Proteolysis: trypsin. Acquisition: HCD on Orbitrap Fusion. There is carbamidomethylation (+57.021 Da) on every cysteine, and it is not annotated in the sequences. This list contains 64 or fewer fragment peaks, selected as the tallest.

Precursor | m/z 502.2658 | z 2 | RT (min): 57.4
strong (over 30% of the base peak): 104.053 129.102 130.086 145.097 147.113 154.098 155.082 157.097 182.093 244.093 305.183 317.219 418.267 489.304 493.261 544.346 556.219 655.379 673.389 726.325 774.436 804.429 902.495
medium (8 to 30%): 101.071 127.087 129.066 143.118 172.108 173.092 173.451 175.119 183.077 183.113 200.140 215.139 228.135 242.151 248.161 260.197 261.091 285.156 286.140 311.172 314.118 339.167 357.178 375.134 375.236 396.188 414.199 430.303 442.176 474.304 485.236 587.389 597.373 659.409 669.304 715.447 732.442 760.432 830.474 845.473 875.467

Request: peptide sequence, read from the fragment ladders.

The neutral mass is 1002.517 Da for the 2+ precursor at m/z 502.2658.

y-ion series, C-terminus onward, starting at 19.018 (water plus a proton):
y1 147.113: +128.095 = K
y2 260.197: +113.084 = L/I
y3 317.219: +57.022 = G
y4 430.303: +113.084 = L/I
y5 544.346: +114.043 = N
y6 673.389: +129.043 = E
y7 804.429: +131.040 = M
y8 875.467: +71.038 = A
Gap from the last y ion to MH+: 128.06 = Q

For the matched peptide, QAMENLGIK, the calculated mass is 1002.517 Da. Note that the steps do not separate L from I.

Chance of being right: 99%
Labelled peaks: 147.11 is y1, 260.20 is y2, 317.22 is y3, 430.30 is y4, 544.35 is y5, 673.39 is y6, 804.43 is y7, 875.47 is y8, 129.10 is y1-18, 130.09 is y1-17, 655.38 is y6-18, 182.09 is b2-18, 183.08 is b2-17, 314.12 is b3-17, 442.18 is b4-18, 556.22 is b5-18, 669.30 is b6-18, 726.33 is b7-18, 101.07 is a1, 172.11 is a2, 493.26 is precursor-18^2, 200.14 is internal NL-28, 228.14 is internal NL, 244.09 is internal EN, 261.09 is internal ME, 285.16 is internal NLG, 339.17 is internal ENL-18, 357.18 is internal ENL, 375.13 is internal MEN, 414.20 is internal ENLG, 104.05 is imm. M